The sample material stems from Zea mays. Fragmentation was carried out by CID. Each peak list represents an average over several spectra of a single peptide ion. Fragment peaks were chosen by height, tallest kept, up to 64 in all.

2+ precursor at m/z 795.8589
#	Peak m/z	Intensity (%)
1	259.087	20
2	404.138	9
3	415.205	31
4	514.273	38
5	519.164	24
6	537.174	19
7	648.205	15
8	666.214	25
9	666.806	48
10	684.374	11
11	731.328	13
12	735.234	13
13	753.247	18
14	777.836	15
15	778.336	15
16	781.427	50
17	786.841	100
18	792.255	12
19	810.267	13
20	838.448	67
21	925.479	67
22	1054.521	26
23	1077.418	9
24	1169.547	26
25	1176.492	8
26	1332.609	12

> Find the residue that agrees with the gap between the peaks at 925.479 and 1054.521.
For a gap of 129.042, the match is glutamate (E), with residue mass 129.043.

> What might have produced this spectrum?
* EEYDESGPGIVHMK - 99%

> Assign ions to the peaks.
415.205 -> y3 | 514.273 -> y4 | 684.374 -> y6 | 781.427 -> y7 | 838.448 -> y8 | 925.479 -> y9 | 1054.521 -> y10 | 1169.547 -> y11 | 1332.609 -> y12 | 666.806 -> y12++ | 731.328 -> y13++ | 259.087 -> b2 | 537.174 -> b4 | 666.214 -> b5 | 753.247 -> b6 | 810.267 -> b7 | 1077.418 -> b10 | 1176.492 -> b11 | 404.138 -> b3-H2O | 519.164 -> b4-H2O | 648.205 -> b5-H2O | 735.234 -> b6-H2O | 792.255 -> b7-H2O | 786.841 -> prec-H2O++